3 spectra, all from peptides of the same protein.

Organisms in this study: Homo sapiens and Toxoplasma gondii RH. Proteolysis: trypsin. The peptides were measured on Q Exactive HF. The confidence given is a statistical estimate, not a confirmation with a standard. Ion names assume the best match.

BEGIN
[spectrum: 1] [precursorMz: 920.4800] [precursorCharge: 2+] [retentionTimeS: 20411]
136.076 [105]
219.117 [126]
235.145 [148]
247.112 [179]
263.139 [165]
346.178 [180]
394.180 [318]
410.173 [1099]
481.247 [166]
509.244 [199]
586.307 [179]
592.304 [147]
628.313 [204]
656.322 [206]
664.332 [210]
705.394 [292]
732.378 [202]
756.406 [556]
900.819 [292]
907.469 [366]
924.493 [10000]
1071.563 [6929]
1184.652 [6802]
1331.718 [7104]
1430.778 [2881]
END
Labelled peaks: 924.49 = y8, 1331.72 = y11, 1071.56 = y9, 1184.65 = y10, 1430.78 = y12, 410.17 = b3, 756.41 = y6, 907.47 = y8-NH3, 394.18 = int(M(+15.99)VF), 705.39 = b6-CH4SO, 656.32 = b5, 628.31 = a5, 509.24 = b4, 346.18 = b3-CH4SO, 247.11 = int(VM(+15.99)), 586.31 = y4, 481.25 = a4, 263.14 = b2, 235.15 = a2, 219.12 = int(VM(+15.99)-CO), 136.08 = imm. Y
Possible sequences: {"YVM(+15.99)VFLFPAGIFYTR": "secure, 99%"}

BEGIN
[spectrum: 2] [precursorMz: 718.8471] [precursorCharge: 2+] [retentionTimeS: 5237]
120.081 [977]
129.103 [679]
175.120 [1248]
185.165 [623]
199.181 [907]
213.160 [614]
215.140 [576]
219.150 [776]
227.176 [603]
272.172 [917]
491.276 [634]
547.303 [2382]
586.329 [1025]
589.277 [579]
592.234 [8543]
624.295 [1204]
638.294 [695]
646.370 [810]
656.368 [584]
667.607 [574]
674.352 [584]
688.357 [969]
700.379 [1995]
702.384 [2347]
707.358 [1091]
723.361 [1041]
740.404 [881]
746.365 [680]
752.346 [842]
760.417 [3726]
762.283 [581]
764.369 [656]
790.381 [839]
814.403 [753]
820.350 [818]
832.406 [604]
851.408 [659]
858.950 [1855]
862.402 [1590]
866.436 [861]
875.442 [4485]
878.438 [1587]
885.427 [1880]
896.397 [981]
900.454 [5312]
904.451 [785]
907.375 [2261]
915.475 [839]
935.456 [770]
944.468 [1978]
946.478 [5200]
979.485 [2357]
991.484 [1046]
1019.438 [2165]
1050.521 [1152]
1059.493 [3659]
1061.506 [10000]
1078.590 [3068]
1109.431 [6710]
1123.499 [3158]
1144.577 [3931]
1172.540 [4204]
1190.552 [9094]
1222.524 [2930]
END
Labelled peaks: 1061.51 = y10, 1190.55 = y11, 946.48 = y9, 875.44 = y8, 1172.54 = y11-H2O, 760.42 = y7, 547.30 = y5, 175.12 = y1, 120.08 = imm. F, 646.37 = y6, 219.15 = a2
Possible sequences: {"VFEDADNVAMAVR": "secure, 99%"}
Likely co-fragmented peptide: VLISDSLDPC(+57.02)C(+57.02)R, charge 2, m/z 717.84; its peaks: 213.16 = b2, 592.23 = y4, 820.35 = y6, 907.38 = y7, 1109.43 = y9, 1222.52 = y10

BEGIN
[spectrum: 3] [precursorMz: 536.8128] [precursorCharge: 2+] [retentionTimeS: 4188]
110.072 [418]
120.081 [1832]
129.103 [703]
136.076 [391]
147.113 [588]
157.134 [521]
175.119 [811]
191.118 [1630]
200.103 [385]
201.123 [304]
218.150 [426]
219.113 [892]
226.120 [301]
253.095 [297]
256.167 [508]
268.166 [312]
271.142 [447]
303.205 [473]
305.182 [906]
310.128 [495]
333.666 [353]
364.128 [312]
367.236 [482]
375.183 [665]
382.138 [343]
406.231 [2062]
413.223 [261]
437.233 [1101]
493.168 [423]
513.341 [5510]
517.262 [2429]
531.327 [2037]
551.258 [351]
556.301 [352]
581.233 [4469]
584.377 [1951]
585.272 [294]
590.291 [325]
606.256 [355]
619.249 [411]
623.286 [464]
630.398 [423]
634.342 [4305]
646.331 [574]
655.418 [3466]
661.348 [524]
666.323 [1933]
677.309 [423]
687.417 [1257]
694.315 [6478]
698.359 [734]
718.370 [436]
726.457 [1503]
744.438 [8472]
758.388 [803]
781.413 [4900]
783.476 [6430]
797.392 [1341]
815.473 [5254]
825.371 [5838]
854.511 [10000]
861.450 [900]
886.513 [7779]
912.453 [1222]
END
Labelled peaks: 854.51 = y10, 783.48 = y9, 513.34 = y5, 655.42 = y7, 584.38 = y6, 120.08 = imm. F, 191.12 = a2, 726.46 = y8, 219.11 = b2, 129.10 = y1-H2O, 147.11 = y1, 367.24 = int(PLGV), 303.21 = y3, 271.14 = int(AGAA), 200.10 = int(AGA), 268.17 = int(PLG)
Possible sequences: {"AFAGAAAPLGVK": "secure, 99%"}

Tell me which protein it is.
Uncharacterized protein (BN1205_074190, B9PKR3, Toxoplasma gondii).

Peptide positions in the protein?
AFAGAAAPLGVK (2-13), YVMVFLFPAGIFYTR (45-59), VFEDADNVAMAVR (129-141).

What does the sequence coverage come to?
They cover 25% of the protein, 40 of its 157 residues.